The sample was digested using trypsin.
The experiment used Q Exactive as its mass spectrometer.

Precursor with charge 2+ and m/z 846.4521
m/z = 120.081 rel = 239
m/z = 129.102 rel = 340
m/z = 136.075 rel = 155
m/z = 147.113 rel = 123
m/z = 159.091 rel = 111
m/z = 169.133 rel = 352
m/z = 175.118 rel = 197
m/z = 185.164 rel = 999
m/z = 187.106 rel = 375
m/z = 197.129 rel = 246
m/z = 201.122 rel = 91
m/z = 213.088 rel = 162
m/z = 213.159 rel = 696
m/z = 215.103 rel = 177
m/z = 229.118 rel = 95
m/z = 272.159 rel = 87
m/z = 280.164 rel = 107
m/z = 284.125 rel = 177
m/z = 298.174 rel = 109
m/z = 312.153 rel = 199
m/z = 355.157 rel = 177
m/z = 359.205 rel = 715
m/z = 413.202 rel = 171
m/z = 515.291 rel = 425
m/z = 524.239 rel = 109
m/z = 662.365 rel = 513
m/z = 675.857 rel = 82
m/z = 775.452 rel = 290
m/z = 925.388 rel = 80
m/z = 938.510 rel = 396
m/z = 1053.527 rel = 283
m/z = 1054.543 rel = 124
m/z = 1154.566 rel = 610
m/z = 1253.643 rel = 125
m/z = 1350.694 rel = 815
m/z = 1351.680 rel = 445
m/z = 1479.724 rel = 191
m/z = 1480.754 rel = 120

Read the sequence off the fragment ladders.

Precursor: m/z 846.4521; charge: 2+; neutral mass: 1690.890 Da.

From the C-terminus, the y series, with water plus one proton (19.018) as its origin:
y1 175.118: +156.100 = R
y3 359.205: +184.087 = possibly P + S (order not shown)
y ion 515.291: +156.086 = possibly R, or G + V (order not shown)
y ion 662.365: +147.074 = F
y ion 775.452: +113.087 = L/I
y ion 938.510: +163.058 = Y
y ion 1053.527: +115.017 = D
y ion 1154.566: +101.039 = T
y ion 1253.643: +99.077 = V
y ion 1350.694: +97.051 = P
y ion 1479.724: +129.030 = E
From the final y ion to the whole peptide (MH+): 212.17 = a gap (residues unknown)

Result: [212.17]EPVTDYLF[156.086][184.087]R, incomplete where a mass is shown. L = Leu or Ile.

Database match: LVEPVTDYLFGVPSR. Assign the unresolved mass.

The gap of 212.17 is LV, calculated 212.152.
The gap of 156.086 is GV, calculated 156.090.
The gap of 184.087 is PS, calculated 184.085.
The peptide's calculated mass is 1690.893 Da.

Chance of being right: 0.99
Fragment matches: 120.081: immonium F; 136.075: immonium Y; 169.133: internal-PV-CO; 175.118: y1; 185.164: a2; 197.129: internal-PV; 201.122: internal-VT; 213.159: b2; 229.118: internal-VE; 280.164: internal-PVT-H2O; 298.174: internal-PVT; 359.205: y3; 413.202: internal-PVTD; 515.291: y5; 662.365: y6; 675.857: y12²⁺; 775.452: y7; 938.510: y8; 1053.527: y9; 1154.566: y10; 1253.643: y11; 1350.694: y12; 1479.724: y13